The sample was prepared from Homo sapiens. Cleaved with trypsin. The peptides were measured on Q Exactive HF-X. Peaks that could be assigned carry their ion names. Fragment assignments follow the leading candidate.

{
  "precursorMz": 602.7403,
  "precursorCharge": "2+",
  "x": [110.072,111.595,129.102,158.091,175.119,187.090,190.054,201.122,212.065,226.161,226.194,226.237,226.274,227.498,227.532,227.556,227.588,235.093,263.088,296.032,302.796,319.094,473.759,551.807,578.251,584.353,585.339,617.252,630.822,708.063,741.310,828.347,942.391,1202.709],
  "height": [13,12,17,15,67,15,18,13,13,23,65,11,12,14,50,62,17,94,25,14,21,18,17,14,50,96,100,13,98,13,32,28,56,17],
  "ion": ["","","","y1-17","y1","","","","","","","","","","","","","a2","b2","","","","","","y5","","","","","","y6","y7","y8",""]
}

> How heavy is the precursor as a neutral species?
Mass (neutral) 1203.466 Da, computed as (m/z − 1.00728) × 2.

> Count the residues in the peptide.
Its length is 10 residues.

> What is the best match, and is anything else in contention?
C(mmts)LNSYSDNSR
Probability correct: 0.99
Other contenders: none found